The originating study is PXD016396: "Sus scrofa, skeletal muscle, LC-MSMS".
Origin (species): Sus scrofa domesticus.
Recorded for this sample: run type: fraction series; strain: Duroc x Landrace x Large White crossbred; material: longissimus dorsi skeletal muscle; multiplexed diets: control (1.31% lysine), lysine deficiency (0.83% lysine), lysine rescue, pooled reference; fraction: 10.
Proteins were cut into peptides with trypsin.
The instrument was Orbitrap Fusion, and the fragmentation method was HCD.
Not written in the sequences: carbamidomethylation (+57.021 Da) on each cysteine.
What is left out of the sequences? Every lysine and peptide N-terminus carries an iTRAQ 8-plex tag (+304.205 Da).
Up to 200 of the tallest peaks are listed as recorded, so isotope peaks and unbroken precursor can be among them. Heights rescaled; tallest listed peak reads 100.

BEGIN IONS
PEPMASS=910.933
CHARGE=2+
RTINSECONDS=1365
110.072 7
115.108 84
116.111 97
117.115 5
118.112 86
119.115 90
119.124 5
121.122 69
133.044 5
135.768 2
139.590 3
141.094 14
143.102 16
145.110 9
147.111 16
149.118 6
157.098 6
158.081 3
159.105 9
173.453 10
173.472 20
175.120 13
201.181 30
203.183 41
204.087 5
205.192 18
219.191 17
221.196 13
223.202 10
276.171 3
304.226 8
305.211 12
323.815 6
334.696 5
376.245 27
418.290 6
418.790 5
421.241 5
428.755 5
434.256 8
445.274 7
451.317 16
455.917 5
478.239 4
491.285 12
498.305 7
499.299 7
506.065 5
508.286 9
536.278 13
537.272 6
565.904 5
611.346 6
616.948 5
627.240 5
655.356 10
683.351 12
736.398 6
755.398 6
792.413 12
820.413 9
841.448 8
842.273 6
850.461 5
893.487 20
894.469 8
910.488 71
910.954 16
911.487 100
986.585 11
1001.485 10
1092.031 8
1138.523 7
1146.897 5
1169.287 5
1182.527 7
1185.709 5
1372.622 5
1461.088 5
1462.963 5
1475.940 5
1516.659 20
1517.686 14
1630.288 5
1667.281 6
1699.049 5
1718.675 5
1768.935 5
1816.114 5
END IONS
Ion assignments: 116.111 is reporter, 119.115 is reporter, 118.112 is reporter, 115.108 is reporter, 121.122 is reporter, 376.245 is b1, 451.317 is y1, 536.278 is b2, 305.211 is whole tag, 683.351 is b3, 792.413 is a4, 655.356 is a3, 1001.485 is y5, 508.286 is a2, 820.413 is b4, 841.448 is y4, 1138.523 is y6, 110.072 is imm H, 611.346 is y2, 117.115 is reporter, 133.044 is imm C(cam)
Potential peptides:
1. ACFHCETCK - 0.99
Chemical formula: C62[13C]14H121N21[15N]2O22S3 | Theoretical neutral mass: 1819.8629 Da | Bond coverage: 7 of 8 | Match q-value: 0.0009 | Protein: LIM and SH3 domain protein 1 (LASP1, A0A8D0Z2X0) | Measured neutral mass: 1819.851 Da